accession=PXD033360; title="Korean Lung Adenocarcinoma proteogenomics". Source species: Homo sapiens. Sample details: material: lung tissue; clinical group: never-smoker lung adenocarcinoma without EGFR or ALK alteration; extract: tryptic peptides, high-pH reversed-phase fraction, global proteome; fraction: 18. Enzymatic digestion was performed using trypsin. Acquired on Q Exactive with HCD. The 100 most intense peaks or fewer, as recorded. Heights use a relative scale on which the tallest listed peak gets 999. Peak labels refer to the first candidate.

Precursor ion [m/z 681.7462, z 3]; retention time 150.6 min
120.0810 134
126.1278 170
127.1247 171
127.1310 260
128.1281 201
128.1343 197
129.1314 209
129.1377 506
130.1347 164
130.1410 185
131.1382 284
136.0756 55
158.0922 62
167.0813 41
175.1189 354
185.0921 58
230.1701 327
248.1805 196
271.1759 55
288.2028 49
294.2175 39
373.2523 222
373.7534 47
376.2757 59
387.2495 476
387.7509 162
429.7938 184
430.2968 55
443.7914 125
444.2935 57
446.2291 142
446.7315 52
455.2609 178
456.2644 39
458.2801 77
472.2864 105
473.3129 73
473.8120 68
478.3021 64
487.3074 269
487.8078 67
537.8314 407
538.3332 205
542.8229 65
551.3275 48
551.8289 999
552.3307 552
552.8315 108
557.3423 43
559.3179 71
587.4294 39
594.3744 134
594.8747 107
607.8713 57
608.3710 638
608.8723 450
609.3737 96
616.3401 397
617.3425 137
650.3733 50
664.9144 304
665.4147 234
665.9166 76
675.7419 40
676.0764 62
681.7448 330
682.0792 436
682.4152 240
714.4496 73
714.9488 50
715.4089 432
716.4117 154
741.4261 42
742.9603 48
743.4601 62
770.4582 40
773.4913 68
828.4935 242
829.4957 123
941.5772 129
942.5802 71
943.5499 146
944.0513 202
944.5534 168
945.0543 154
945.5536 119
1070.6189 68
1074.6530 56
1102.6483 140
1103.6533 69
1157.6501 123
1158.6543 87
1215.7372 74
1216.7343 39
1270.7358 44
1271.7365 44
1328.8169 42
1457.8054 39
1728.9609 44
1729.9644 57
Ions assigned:
175.1189,y1
288.2028,y2
472.2864,y4
559.3179,y5
616.3401,y6
715.4089,y7
828.4935,y8
941.5772,y9
1070.6189,y10
1157.6501,y11
1270.7358,y12
587.4294,b1
294.2175,b1 2+
773.4913,b3
387.2495,b3 2+
443.7914,b4 2+
487.3074,b5 2+
1102.6483,b6
551.8289,b6 2+
1215.7372,b7
608.3710,b7 2+
1328.8169,b8
664.9144,b8 2+
714.4496,b9 2+
742.9603,b10 2+
158.0922,y1-NH3
271.1759,y2-NH3
455.2609,y4-NH3
478.3021,b5-H2O 2+
542.8229,b6-H2O 2+
1074.6530,a6
675.7419,precursor-H2O 3+
681.7448,precursor 3+
167.0813,int(SP-H2O)
185.0921,int(SP)
230.1701,cleaved tag
126.1278,reporter
127.1247,reporter
127.1310,reporter
128.1281,reporter
128.1343,reporter
129.1314,reporter
129.1377,reporter
130.1347,reporter
130.1410,reporter
131.1382,reporter
387.7509,b3 2+ 13C
444.2935,b4 2+ 13C
456.2644,y4-NH3 13C
487.8078,b5 2+ 13C
552.3307,b6 2+ 13C
552.8315,b6 2+ 13C2
608.8723,b7 2+ 13C
609.3737,b7 2+ 13C2
617.3425,y6 13C
665.4147,b8 2+ 13C
665.9166,b8 2+ 13C2
676.0764,precursor-H2O 3+ 13C
682.0792,precursor 3+ 13C
682.4152,precursor 3+ 13C2
714.9488,b9 2+ 13C
716.4117,y7 13C
743.4601,b10 2+ 13C
829.4957,y8 13C
942.5802,y9 13C
1103.6533,b6 13C
1158.6543,y11 13C
1216.7343,b7 13C
1271.7365,y12 13C
Candidates, best first:
- [+229.1629]-K[+229.1629]GEISELLVGSPSIR (0.99)
PTMs: a TMT 6/10/11-plex tag on the N-terminus and a TMT 6/10/11-plex tag on K1; Chemical formula: C85[13C]8H161N21[15N]2O27; Share of listed intensity explained: 78%; Species: Homo sapiens; Measured neutral mass: 2042.217 Da